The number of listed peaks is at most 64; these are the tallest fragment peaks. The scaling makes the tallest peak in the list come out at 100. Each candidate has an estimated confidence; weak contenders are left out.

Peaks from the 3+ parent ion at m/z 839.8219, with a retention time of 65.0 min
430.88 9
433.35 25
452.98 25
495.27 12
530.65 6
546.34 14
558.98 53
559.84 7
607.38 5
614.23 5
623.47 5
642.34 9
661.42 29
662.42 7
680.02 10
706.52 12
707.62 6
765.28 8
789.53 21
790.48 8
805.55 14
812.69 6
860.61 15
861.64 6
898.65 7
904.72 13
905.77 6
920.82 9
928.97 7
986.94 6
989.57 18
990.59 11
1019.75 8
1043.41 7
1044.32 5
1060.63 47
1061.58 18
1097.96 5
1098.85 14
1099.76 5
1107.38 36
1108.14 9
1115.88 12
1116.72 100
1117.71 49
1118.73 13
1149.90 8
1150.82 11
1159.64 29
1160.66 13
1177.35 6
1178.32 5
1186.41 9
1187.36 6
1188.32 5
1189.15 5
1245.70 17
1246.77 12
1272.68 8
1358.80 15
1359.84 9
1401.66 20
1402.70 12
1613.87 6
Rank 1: (itraq8)-QLDQAEAVLEPDVVVK(itraq8)R
How sure: near certain, 99%
Chemical formula: C97[13C]14H189N29[15N]2O34 | Monoisotopic mass: 2516.4424 Da | Matched intensity: 77% | Bonds covered: 15 of 16
Fragment assignments: 607.38 y2, 706.52 y3, 805.55 y4, 904.72 y5, 452.98 y5 2+, 1019.75 y6, 1116.72 y7, 558.98 y7 2+, 1245.70 y8, 623.47 y8 2+, 1358.80 y9, 680.02 y9 2+, 765.28 y11 2+, 928.97 y14 2+, 986.94 y15 2+, 433.35 b1, 546.34 b2, 661.42 b3, 789.53 b4, 860.61 b5, 430.88 b5 2+, 989.57 b6, 1060.63 b7, 1159.64 b8, 1272.68 b9, 1401.66 b10, 1613.87 b12, 1098.85 y7-H2O, 662.42 b3 iso1, 707.62 y3 iso1, 790.48 b4 iso1, 861.64 b5 iso1, 905.77 y5 iso1, 990.59 b6 iso1, 1061.58 b7 iso1, 1117.71 y7 iso1, 1160.66 b8 iso1, 1246.77 y8 iso1, 1359.84 y9 iso1, 1402.70 b10 iso1

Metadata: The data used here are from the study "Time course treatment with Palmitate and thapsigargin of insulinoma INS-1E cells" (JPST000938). The sample comes from Rattus rattus. Proteins were subjected to digestion with trypsin. The instrument in this experiment was LTQ Orbitrap Velos; ions were fragmented by CID. Fragment tolerance: 0.5 m/z.